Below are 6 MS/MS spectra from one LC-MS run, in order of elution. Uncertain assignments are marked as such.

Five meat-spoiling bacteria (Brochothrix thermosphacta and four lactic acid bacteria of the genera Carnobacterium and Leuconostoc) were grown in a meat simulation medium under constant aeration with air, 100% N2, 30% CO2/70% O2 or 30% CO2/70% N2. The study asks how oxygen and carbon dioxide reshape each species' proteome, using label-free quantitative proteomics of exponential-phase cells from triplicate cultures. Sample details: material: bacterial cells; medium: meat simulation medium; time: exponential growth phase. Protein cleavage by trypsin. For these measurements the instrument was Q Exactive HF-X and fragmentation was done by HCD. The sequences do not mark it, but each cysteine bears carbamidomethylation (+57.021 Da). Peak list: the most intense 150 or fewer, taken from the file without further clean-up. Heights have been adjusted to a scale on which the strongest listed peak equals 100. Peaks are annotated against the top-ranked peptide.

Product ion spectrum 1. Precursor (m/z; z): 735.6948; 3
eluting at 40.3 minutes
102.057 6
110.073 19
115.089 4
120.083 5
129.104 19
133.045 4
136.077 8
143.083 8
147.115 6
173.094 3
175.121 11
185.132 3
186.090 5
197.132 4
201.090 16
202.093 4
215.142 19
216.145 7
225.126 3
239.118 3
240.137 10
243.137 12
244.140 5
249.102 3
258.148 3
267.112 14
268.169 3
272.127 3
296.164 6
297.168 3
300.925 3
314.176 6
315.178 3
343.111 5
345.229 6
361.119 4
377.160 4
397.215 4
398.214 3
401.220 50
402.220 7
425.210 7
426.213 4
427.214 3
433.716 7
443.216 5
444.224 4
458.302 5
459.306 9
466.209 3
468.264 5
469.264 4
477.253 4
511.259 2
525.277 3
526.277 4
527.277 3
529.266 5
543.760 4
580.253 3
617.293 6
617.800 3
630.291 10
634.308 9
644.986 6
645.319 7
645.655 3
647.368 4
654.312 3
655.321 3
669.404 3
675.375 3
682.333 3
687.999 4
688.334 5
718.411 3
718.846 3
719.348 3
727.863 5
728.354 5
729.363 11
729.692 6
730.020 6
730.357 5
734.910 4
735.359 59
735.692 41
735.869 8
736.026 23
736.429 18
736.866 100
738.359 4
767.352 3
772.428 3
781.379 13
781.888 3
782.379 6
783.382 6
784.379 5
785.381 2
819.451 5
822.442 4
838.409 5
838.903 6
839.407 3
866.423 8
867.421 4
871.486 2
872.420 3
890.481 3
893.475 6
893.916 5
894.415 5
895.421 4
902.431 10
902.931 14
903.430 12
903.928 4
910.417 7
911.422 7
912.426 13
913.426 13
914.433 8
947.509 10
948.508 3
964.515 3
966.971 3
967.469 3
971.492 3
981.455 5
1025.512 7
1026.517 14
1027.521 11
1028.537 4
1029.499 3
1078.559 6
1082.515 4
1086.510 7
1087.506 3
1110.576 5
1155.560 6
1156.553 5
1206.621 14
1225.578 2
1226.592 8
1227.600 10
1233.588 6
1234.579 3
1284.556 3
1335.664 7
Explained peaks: 102.057 immonium E, 110.073 immonium H, 115.089 a2, 120.083 immonium F, 136.077 immonium Y, 143.083 b2, 175.121 y1, 272.127 b3, 401.220 y3, 402.220 y3+i, 433.716 y7²⁺, 466.209 internal HVND, 511.259 b5-H2O, 529.266 b5, 543.760 y9²⁺, 617.293 y10²⁺, 617.800 y10²⁺+i, 630.291 y5, 644.986 y17³⁺, 645.319 y17³⁺+i, 645.655 y17³⁺+2i, 687.999 y18³⁺, 688.334 y18³⁺+i, 729.363 y6, 735.359 prec³⁺, 735.692 prec³⁺+i, 736.026 prec³⁺+2i, 738.359 b14²⁺, 781.379 y14²⁺, 781.888 y14²⁺+i, 838.409 y15²⁺, 866.423 y7, 867.421 y7+i, 872.420 b9, 893.916 b17-NH3²⁺, 894.415 b17-NH3²⁺+i, 902.431 b17²⁺, 902.931 y16²⁺, 903.430 y16²⁺+i, 903.928 y16²⁺+2i, 966.971 y17²⁺, 967.469 y17²⁺+i, 971.492 b10, 1086.510 y9, 1087.506 y9+i, 1233.588 y10
Best hit: AAEKENGATVFGYHVNDPER selected as M+1
Reliability: secure, 99%
Not ruled out: none
Bonds covered: 13 of 19

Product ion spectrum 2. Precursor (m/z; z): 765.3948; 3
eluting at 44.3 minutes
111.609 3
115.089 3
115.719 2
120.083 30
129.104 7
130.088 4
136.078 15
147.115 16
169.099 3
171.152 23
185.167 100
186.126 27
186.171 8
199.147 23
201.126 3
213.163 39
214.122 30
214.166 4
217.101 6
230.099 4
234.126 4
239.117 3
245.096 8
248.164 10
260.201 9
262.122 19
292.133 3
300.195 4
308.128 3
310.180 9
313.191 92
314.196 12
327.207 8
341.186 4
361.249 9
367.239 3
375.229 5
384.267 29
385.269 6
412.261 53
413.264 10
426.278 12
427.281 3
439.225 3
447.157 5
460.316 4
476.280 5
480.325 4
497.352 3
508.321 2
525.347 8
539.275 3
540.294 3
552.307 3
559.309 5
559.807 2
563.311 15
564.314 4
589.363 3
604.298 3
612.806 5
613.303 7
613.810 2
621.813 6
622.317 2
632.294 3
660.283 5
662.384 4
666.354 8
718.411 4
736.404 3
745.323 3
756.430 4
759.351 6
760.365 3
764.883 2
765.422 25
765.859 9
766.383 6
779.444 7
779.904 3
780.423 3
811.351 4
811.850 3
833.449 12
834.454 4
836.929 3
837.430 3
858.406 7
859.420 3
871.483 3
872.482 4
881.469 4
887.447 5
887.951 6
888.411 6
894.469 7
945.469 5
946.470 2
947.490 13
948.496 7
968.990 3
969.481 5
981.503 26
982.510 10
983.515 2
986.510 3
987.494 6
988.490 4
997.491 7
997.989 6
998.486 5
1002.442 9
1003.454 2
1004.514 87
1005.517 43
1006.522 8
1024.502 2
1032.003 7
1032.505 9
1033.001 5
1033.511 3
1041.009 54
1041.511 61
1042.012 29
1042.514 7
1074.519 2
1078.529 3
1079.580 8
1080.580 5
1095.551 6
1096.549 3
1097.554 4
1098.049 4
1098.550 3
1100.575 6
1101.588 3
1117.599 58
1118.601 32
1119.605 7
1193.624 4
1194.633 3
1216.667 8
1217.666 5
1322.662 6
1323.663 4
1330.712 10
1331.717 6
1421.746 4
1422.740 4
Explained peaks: 129.104 y1-H2O, 130.088 y1-NH3, 136.078 immonium Y, 147.115 y1, 185.167 a2, 186.171 a2+i, 213.163 b2, 214.166 b2+i, 248.164 y2, 300.195 b3, 308.128 internal SGY, 361.249 y3, 460.316 y4, 540.294 y9²⁺, 589.363 y5, 718.411 y6, 779.904 y13²⁺, 836.929 y15²⁺, 837.430 y15²⁺+i, 881.469 y7, 887.447 y16²⁺, 887.951 y16²⁺+i, 968.990 y17²⁺, 997.491 y18²⁺, 997.989 y18²⁺+i, 998.486 y18²⁺+2i, 1032.003 y19-H2O²⁺, 1032.505 y19-H2O²⁺+i, 1033.001 y19-H2O²⁺+2i, 1033.511 y19-H2O²⁺+3i, 1041.009 y19²⁺, 1041.511 y19²⁺+i, 1042.012 y19²⁺+2i, 1042.514 y19²⁺+3i, 1079.580 y9, 1080.580 y9+i, 1097.554 y20²⁺, 1098.049 y20²⁺+i, 1098.550 y20²⁺+2i, 1193.624 y10, 1194.633 y10+i, 1322.662 y11, 1323.663 y11+i, 1421.746 y12, 1422.740 y12+i
Best hit: VISGYTGGHVENPTYEEVLTK selected as M+1
Reliability: secure, 99%
Not ruled out: none
Bonds covered: 18 of 20

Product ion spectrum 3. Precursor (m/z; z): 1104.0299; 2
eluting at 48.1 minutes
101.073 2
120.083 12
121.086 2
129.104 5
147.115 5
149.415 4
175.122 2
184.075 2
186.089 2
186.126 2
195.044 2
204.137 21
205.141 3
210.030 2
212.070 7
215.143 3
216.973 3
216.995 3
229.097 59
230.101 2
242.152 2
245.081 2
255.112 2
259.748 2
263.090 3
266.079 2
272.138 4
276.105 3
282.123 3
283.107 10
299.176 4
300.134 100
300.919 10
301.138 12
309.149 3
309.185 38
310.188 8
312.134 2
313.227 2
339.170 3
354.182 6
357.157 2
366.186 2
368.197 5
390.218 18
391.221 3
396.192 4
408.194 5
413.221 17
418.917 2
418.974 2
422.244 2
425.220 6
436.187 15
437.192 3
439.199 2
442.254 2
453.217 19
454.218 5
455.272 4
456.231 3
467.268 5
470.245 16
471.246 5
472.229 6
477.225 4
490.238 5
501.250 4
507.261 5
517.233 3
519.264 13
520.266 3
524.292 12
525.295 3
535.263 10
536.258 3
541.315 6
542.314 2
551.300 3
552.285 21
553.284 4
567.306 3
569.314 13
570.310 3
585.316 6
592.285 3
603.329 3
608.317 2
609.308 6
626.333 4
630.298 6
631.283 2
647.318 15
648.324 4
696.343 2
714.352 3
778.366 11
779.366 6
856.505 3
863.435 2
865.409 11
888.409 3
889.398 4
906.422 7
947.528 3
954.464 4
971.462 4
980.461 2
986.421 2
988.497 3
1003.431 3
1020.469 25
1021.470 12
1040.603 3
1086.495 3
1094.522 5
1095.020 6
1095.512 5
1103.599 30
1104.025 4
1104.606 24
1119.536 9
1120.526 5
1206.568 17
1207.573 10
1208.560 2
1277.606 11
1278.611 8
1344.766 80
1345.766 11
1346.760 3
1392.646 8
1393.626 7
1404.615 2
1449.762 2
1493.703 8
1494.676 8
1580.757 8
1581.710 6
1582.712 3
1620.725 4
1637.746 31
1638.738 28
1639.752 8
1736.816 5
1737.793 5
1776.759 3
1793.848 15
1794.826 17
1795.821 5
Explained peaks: 101.073 immonium Q, 129.104 y1-H2O, 147.115 y1, 186.089 internal NA, 186.126 y2-H2O, 204.137 y2, 205.141 y2+i, 212.070 b2-NH3, 229.097 b2, 230.101 b2+i, 242.152 internal ALG, 272.138 a3, 282.123 b3-H2O, 283.107 b3-NH3, 299.176 internal NAL, 300.134 b3, 301.138 b3+i, 390.218 y3, 391.221 y3+i, 396.192 b4-NH3, 413.221 b4, 453.217 b5-NH3, 454.218 b5-NH3+i, 470.245 b5, 471.246 b5+i, 501.250 y4-H2O, 519.264 y4, 520.266 y4+i, 541.315 a6, 542.314 a6+i, 551.300 b6-H2O, 552.285 b6-NH3, 553.284 b6-NH3+i, 569.314 b6, 608.317 b7-H2O, 609.308 b7-NH3, 626.333 b7, 630.298 y5-NH3, 647.318 y5, 648.324 y5+i, 696.343 b8-NH3, 778.366 y6, 779.366 y6+i, 888.409 y7-H2O, 889.398 y7-NH3, 906.422 y7, 1003.431 y8-NH3, 1020.469 y8, 1021.470 y8+i, 1094.522 prec-H2O²⁺, 1095.020 prec-H2O²⁺+i, 1095.512 prec-H2O²⁺+2i, 1119.536 y9, 1206.568 y10, 1207.573 y10+i, 1277.606 y11, 1278.611 y11+i, 1392.646 y12, 1493.703 y13, 1620.725 y15-NH3, 1637.746 y15, 1638.738 y15+i, 1639.752 y15+2i, 1736.816 y16, 1793.848 y17
Best hit: NNALGVGSTDASVNQMQEWGK selected as M+1
Reliability: secure, 99%
Not ruled out: none
Bonds covered: 19 of 20

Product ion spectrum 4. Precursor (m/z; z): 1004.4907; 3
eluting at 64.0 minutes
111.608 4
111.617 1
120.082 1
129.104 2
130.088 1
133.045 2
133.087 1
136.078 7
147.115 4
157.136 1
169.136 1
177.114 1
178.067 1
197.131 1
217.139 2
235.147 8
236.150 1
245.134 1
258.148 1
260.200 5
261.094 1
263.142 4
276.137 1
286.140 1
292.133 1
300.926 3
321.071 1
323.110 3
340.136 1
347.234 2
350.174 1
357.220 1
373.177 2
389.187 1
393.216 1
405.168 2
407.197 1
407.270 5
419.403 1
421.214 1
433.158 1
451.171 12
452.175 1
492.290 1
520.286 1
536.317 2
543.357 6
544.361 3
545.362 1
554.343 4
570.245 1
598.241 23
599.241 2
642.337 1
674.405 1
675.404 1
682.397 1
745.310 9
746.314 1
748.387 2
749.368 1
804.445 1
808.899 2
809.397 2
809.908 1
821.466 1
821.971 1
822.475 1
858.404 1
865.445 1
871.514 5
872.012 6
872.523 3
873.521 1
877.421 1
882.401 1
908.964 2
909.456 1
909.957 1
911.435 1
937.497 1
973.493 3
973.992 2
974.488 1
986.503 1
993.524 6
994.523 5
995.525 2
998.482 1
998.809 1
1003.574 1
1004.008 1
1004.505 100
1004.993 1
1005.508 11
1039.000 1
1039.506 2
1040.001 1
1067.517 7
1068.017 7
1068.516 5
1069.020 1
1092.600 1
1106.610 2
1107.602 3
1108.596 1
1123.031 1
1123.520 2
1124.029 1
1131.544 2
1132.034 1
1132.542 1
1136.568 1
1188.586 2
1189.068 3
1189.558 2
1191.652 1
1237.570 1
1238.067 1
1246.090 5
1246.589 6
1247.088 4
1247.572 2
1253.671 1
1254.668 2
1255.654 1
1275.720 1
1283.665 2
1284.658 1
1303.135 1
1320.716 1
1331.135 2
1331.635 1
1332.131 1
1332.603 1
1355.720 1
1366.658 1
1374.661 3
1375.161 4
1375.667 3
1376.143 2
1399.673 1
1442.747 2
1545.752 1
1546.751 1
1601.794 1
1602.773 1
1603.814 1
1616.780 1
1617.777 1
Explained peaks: 120.082 immonium F, 129.104 y1-H2O, 130.088 y1-NH3, 136.078 immonium Y, 147.115 y1, 235.147 a2, 236.150 a2+i, 245.134 b2-H2O, 258.148 internal SGI, 260.200 y2, 263.142 b2, 350.174 b3, 373.177 internal SGID, 389.187 b4-H2O, 407.197 b4, 421.214 internal YSGI, 492.290 a5, 520.286 b5, 536.317 y4, 642.337 y10²⁺, 748.387 y6, 749.368 b7, 808.899 y13²⁺, 809.397 y13²⁺+i, 865.445 y14²⁺, 877.421 b8, 908.964 y15²⁺, 973.493 y16²⁺, 973.992 y16²⁺+i, 974.488 y16²⁺+2i, 998.482 prec-NH3³⁺, 998.809 prec-NH3³⁺+i, 1039.000 y17²⁺, 1039.506 y17²⁺+i, 1040.001 y17²⁺+2i, 1067.517 y18²⁺, 1068.017 y18²⁺+i, 1068.516 y18²⁺+2i, 1069.020 y18²⁺+3i, 1123.031 y19-NH3²⁺, 1131.544 y19²⁺, 1136.568 y9, 1188.586 y20²⁺, 1237.570 y21-NH3²⁺, 1238.067 y21-NH3²⁺+i, 1246.090 y21²⁺, 1246.589 y21²⁺+i, 1247.088 y21²⁺+2i, 1283.665 y10, 1284.658 y10+i, 1331.135 y23²⁺, 1331.635 y23²⁺+i, 1332.131 y23²⁺+2i, 1374.661 y24²⁺, 1375.161 y24²⁺+i, 1375.667 y24²⁺+2i, 1376.143 b24²⁺, 1545.752 y12, 1546.751 y12+i, 1616.780 y13, 1617.777 y13+i
Best hit: VYSGIDNQGMESIAFDFMTRPDFELK selected as M+1
Reliability: secure, 98%
Not ruled out: none
Bonds covered: 19 of 25

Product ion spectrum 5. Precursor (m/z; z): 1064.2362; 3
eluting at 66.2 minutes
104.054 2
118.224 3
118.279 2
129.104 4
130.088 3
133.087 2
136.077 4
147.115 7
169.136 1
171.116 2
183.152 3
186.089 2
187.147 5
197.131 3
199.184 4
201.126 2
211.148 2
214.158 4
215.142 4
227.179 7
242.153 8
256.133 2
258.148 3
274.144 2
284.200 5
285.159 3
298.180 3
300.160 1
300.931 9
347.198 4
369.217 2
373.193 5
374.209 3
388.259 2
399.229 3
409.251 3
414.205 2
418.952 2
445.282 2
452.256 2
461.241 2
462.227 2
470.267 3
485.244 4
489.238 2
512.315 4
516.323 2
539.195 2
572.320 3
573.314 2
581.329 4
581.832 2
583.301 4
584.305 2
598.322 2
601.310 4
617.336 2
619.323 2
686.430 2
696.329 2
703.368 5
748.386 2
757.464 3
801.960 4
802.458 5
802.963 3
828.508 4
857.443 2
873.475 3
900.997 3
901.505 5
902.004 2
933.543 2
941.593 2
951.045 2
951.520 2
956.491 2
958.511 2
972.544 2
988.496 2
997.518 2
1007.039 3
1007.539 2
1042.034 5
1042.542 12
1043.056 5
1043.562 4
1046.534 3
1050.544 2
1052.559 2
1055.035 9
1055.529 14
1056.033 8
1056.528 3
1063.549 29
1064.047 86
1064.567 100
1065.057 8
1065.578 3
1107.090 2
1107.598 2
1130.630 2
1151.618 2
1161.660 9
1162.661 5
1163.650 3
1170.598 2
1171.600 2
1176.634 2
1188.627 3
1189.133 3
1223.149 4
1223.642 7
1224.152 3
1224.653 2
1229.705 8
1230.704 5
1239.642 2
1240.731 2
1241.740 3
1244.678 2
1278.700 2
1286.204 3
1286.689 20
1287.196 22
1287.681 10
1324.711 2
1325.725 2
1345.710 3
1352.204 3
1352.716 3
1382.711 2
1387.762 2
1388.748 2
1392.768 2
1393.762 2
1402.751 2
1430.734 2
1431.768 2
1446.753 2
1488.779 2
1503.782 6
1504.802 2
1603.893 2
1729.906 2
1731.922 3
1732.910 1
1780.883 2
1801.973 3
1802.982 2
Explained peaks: 104.054 immonium M, 136.077 immonium Y, 187.147 a2, 197.131 b2-H2O, 215.142 b2, 298.180 b3-H2O, 369.217 b4-H2O, 470.267 b5-H2O, 601.310 b6-H2O, 617.336 y11-NH3²⁺, 619.323 b6, 1042.034 y20-NH3²⁺, 1042.542 y20-NH3²⁺+i, 1050.544 y20²⁺, 1052.559 y9, 1107.090 y21²⁺, 1107.598 y21²⁺+i, 1151.618 y10, 1188.627 y22²⁺, 1189.133 y22²⁺+i, 1286.689 y24²⁺, 1287.196 y24²⁺+i, 1352.204 y25²⁺, 1352.716 y25²⁺+i, 1387.762 y12, 1402.751 y26²⁺, 1488.779 y28²⁺, 1729.906 y16
Best hit: TLTATMPVYLN[Deamidated]ALAGEGVHVVTVNEYLASR
Reliability: uncertain, 55%
Not ruled out: none

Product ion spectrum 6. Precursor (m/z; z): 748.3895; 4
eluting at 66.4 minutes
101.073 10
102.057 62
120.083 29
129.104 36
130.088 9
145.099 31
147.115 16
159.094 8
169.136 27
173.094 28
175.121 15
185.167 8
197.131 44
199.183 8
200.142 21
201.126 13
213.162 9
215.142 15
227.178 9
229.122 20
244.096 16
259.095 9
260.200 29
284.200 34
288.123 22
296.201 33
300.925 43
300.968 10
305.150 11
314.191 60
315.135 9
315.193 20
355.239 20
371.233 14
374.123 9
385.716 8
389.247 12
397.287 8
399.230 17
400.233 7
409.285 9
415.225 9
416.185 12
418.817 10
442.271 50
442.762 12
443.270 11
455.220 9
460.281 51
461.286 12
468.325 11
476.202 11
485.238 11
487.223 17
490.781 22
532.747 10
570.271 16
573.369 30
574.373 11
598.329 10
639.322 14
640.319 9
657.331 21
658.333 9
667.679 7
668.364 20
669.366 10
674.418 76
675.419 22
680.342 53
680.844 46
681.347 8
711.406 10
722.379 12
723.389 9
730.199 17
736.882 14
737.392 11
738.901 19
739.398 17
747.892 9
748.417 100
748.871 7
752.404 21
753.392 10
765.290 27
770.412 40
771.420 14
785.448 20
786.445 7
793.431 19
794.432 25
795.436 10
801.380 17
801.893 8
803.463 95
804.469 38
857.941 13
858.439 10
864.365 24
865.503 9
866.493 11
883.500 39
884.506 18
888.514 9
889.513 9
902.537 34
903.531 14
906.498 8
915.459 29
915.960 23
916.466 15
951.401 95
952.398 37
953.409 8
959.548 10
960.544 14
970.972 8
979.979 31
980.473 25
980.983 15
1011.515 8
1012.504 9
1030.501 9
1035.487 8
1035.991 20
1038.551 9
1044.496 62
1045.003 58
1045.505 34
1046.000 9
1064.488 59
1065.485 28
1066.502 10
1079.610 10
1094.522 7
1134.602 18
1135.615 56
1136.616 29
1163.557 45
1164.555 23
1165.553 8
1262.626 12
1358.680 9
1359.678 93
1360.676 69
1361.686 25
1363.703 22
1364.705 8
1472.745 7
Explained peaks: 102.057 immonium E, 120.083 immonium F, 129.104 y1-H2O, 130.088 y1-NH3, 147.115 y1, 200.142 b2, 260.200 y2, 371.233 y3-H2O, 374.123 internal DEE, 389.247 y3, 415.225 internal ETLA, 442.271 b4, 442.762 y8-H2O²⁺, 443.270 b4+i, 455.220 internal PELD, 460.281 y4, 461.286 y4+i, 573.369 y5, 574.373 y5+i, 668.364 b6, 669.366 b6+i, 674.418 y6, 675.419 y6+i, 785.448 y7-H2O, 786.445 y7-H2O+i, 803.463 y7, 804.469 y7+i, 857.941 b15²⁺, 858.439 b15²⁺+i, 902.537 y8, 915.459 b16²⁺, 915.960 b16²⁺+i, 916.466 b16²⁺+2i, 970.972 b17-H2O²⁺, 979.979 b17²⁺, 980.473 b17²⁺+i, 980.983 b17²⁺+2i, 1011.515 b9, 1035.487 b18-H2O²⁺, 1035.991 b18-NH3²⁺, 1044.496 b18²⁺, 1045.003 b18²⁺+i, 1045.505 b18²⁺+2i, 1046.000 b18²⁺+3i, 1358.680 b12, 1359.678 b12+i, 1360.676 b12+2i, 1361.686 b12+3i
Best hit: AKELPELDDEFAKDIDEEVETLAELK selected as M+1
Reliability: secure, 99%
Not ruled out: none
Bonds covered: 16 of 25